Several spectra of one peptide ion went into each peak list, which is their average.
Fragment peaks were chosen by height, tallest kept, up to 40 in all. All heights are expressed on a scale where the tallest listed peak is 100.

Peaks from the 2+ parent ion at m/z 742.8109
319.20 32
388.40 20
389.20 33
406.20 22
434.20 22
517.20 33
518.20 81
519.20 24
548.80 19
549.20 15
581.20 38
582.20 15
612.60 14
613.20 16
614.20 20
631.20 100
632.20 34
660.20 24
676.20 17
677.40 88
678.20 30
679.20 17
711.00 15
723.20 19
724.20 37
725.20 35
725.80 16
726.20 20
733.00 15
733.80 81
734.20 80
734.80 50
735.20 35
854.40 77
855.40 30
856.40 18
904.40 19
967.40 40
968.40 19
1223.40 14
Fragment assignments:
319.20	y3+
434.20	y4+
581.20	y5+
854.40	y7+
967.40	y8+
548.80	y9++
389.20	b3+
518.20	b4+
631.20	b5+
904.40	b7+
1223.40	b10+
723.20	y6-H2O+
613.20	b5-H2O+
614.20	b5-NH3+
733.80	parent-H2O++
519.20	b4+ M+1
582.20	y5+ M+1
632.20	b5+ M+1
855.40	y7+ M+1
968.40	y8+ M+1
Candidate: Q(-17.03)NYELLC(+57.02)M(+15.99)DGSR
Confidence in the match: very strong, 99%
Lower-ranked matches: none in contention
Modified residues: cyclisation to pyroglutamate on Q1, carbamidomethylation on C7 and oxidation on M8
Formula: C60H93N17O23S2

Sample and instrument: Sample origin: Danio rerio. For these spectra the fragmentation method was CID. Fragments were measured at unit resolution, so match them within 0.5 m/z.